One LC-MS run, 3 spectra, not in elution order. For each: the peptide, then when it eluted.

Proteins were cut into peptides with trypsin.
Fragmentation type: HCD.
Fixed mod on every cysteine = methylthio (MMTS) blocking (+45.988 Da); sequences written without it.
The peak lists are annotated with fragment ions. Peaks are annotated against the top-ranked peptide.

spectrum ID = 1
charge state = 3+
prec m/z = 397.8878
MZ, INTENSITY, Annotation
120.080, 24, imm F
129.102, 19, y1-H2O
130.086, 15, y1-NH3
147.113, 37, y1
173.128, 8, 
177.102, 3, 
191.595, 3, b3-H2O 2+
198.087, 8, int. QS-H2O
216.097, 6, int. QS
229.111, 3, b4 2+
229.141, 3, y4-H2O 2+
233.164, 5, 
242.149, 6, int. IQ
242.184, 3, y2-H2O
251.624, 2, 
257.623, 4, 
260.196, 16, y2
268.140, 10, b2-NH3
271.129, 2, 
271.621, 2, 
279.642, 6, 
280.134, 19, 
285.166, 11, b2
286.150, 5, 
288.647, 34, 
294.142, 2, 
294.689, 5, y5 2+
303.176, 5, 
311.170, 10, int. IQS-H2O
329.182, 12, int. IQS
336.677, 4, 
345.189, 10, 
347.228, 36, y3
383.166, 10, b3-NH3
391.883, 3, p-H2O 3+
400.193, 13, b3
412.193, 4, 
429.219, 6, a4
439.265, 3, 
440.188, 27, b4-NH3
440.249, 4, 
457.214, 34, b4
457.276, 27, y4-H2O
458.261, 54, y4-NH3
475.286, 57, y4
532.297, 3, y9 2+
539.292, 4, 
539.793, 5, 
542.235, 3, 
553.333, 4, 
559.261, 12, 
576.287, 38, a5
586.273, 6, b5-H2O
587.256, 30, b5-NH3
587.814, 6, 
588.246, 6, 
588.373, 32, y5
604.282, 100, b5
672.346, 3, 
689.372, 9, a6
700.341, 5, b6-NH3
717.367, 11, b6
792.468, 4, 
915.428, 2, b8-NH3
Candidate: QRN(deam)GFIQSLK - 0.99
RT: 41.3 min

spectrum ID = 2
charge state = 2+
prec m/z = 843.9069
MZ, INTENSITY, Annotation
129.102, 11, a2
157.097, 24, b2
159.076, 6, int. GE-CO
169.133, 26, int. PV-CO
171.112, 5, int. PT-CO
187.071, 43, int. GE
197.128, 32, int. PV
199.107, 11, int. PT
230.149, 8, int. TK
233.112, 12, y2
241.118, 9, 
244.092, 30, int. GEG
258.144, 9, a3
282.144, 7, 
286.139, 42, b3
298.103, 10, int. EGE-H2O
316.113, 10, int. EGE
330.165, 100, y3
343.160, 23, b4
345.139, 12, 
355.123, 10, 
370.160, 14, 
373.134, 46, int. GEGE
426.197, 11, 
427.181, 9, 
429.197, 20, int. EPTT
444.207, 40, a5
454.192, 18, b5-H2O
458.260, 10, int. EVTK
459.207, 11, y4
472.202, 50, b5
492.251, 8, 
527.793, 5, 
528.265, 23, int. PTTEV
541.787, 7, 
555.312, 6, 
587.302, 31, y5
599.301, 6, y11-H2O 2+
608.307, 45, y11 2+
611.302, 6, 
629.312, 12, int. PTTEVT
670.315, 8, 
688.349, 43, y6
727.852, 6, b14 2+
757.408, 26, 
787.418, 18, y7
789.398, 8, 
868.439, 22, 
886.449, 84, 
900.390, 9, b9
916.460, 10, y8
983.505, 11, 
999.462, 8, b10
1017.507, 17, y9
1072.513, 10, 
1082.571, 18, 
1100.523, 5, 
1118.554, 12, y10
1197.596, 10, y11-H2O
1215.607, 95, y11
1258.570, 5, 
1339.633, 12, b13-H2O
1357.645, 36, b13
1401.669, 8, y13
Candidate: VGEGEPTTEVTKEPVD - 0.99
RT: 35.7 min

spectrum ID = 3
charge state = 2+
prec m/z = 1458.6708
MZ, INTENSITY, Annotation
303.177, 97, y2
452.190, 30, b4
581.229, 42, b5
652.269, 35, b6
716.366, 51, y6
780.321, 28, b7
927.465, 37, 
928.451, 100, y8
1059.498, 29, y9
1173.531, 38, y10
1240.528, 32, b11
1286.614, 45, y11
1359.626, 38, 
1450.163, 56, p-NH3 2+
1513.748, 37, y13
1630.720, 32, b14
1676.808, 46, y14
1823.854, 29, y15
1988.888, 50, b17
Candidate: AQHDEAQQNAFYQVLNMPN(deam)LNADQR - 0.98
RT: 66.3 min